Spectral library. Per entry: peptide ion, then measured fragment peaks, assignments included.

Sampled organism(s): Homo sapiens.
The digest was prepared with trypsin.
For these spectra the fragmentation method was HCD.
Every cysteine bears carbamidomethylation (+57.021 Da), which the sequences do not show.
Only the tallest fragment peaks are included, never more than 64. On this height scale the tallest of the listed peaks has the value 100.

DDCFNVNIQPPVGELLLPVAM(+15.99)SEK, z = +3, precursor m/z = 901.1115
[197.129,9] (int PV); [199.180,12] (int LL-CO); [200.139,7] (int NI-CO)
[214.118,7] (int NV); [226.119,7] (int QP); [227.102,5]
[227.175,13] (int LL); [228.134,6] (int NI); [243.133,5] (int EL)
[254.150,4] (int PVG); [268.166,5] (int PVA); [294.181,16] (int PPV)
[300.083,8]; [300.153,5] (int GEL); [351.203,9] (int PPVG)
[356.216,6] (int ELL); [363.187,7] (y3); [371.241,5]
[383.192,6] (int PVGE); [389.194,7] (y7 2+); [391.092,18] (b3)
[422.149,7] (int CFN); [447.154,6]; [452.250,6]
[480.245,33] (int PPVGE); [510.231,6]; [517.262,9] (y5-CH4SO)
[521.219,5] (int CFNV); [565.334,8]; [581.260,12] (y5)
[591.279,4]; [593.330,25] (int PPVGEL); [635.172,5] (b5-NH3)
[652.201,12] (b5); [678.420,5]; [704.359,5]
[706.409,18]; [713.383,44] (y7-CH4SO); [734.248,8] (b6-NH3)
[751.270,30] (b6); [759.374,5] (y7-H2O); [766.442,17] (y15-CH4SO 2+)
[777.380,100] (y7); [798.439,38] (y15 2+); [819.499,16]
[826.468,12] (y8-CH4SO); [835.439,5]; [848.283,6] (b7-NH3)
[865.313,6] (b7); [890.465,29] (y8); [939.552,8] (y9-CH4SO)
[961.366,8] (b8-NH3); [978.398,20] (b8); [1003.552,17] (y9)
[1071.588,6]; [1072.562,6]; [1088.581,7]
[1089.387,6]; [1106.448,8] (b9); [1116.638,6] (y10)
[1302.703,7] (y12); [1380.791,7]; [1381.794,8]
[1595.864,7] (y15)
How sure: 99%

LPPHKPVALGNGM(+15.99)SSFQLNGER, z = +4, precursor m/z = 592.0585
[110.073,2] (imm(H)); [120.082,61] (imm(F)); [126.056,2]
[129.067,2]; [139.052,2]; [157.062,3]
[158.094,3] (y1-NH3); [165.103,6]; [169.135,2] (int PV-CO)
[172.074,2] (int GN); [175.120,16] (y1); [183.151,33] (a2)
[187.109,5]; [189.103,2]; [197.130,8] (int PV)
[207.113,3]; [211.145,23] (b2); [235.122,12] (int PH)
[259.109,2]; [266.161,2] (int HK); [268.168,3] (int PVA)
[276.136,12] (int FQ); [304.163,3] (y2); [326.149,2]
[344.159,2] (y3-NH3); [355.073,7]; [361.184,24] (y3)
[363.216,3] (int PHK); [381.256,2]; [420.760,2] (b8 2+)
[441.178,2]; [445.260,3] (b4); [458.204,11] (y4-NH3)
[460.270,8] (int PPHK); [475.229,79] (y4); [486.195,5]
[539.325,5]; [571.290,6] (y5-NH3); [573.356,6] (b5)
[588.314,100] (y5); [608.323,2]; [630.378,2] (int PHKPVA)
[664.862,6] (b13 2+); [665.373,7]; [698.361,7] (y6-H2O)
[699.349,25] (y6-NH3); [700.343,10]; [716.374,80] (y6)
[742.888,6] (b15-H2O 2+); [751.895,2] (b15 2+); [769.481,2] (b7)
[828.405,7]; [840.511,7] (b8); [846.417,5] (y7-NH3)
[863.444,51] (y7); [914.531,2]; [933.447,2] (y8-NH3)
[950.471,9] (y8); [953.586,2] (b9); [971.554,2]
[972.548,5]; [1020.491,2] (y9-NH3); [1037.510,15] (y9)
[1118.590,2]
How sure: 99%